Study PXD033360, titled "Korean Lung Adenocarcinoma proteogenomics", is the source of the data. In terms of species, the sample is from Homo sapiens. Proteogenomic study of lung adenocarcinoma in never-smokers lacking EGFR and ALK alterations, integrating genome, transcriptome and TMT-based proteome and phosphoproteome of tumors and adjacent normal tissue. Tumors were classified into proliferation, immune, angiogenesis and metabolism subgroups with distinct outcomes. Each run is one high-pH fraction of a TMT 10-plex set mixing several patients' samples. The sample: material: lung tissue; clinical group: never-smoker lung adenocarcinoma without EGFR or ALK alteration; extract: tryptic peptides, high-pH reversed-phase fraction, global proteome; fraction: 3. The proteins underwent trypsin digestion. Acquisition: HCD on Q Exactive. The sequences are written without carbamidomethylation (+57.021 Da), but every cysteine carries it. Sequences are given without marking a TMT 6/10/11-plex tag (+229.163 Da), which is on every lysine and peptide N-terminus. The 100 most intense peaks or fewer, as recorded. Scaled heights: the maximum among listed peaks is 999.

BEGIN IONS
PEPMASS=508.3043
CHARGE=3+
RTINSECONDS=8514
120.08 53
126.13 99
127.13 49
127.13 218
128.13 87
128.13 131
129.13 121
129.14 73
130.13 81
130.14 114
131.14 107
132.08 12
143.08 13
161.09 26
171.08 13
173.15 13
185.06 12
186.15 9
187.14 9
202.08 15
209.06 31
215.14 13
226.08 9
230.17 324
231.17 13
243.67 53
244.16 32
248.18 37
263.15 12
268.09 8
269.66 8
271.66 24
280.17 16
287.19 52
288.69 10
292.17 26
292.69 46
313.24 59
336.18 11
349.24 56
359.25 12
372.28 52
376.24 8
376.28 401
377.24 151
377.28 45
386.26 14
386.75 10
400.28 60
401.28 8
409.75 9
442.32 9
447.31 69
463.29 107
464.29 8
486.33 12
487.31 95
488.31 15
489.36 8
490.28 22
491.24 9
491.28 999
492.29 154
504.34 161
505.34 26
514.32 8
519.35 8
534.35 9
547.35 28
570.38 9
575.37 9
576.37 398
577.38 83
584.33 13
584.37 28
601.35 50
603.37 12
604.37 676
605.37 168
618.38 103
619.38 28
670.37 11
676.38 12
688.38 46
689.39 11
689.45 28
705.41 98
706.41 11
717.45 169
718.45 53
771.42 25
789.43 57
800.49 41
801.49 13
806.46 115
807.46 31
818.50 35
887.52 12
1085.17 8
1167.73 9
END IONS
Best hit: FNILTSNQK, almost certain
PTMs: only the fixed ones
Formula: C63[13C]8H117N15[15N]2O19
Theoretical neutral mass: 1521.8921 Da
Precursor error: -0.7 ppm
Matched intensity: 86%
Bonds covered: 8 of 8
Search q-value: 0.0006
Protein match: Signal transducer and activator of transcription 2 (STAT2, P52630)
Location: 376-384
Species: Homo sapiens
Residues whose order the peaks leave open: none
Fragment matches:
mz,ion
376.28,y1+ +K
504.34,y2+ +Q
618.38,y3+ +N
705.41,y4+ +S
806.46,y5+ +T
377.24,b1+ +F
491.28,b2+ +N
604.37,b3+ +I
717.45,b4+ +L
818.50,b5+ +T
359.25,y1-NH3+
486.33,y2-H2O+
487.31,y2-NH3+
244.16,y2-NH3++
601.35,y3-NH3+
688.38,y4-NH3+
789.43,y5-NH3+
800.49,b5-H2O+
887.52,b6-H2O+
349.24,a1+
463.29,a2+
576.37,a3+
689.45,a4+
187.14,internal LT-CO
202.08,internal SN
215.14,internal LT
120.08,immonium F
230.17,cleaved tag
126.13,tag reporter
127.13,tag reporter
127.13,tag reporter
128.13,tag reporter
128.13,tag reporter
129.13,tag reporter
129.14,tag reporter
130.13,tag reporter
130.14,tag reporter
131.14,tag reporter
231.17,cleaved tag M+1
377.28,y1+ M+1
464.29,a2+ M+1
488.31,y2-NH3+ M+1
492.29,b2+ M+1
505.34,y2+ M+1
577.38,a3+ M+1
605.37,b3+ M+1
619.38,y3+ M+1
689.39,y4-NH3+ M+1
706.41,y4+ M+1
718.45,b4+ M+1
801.49,b5-H2O+ M+1
807.46,y5+ M+1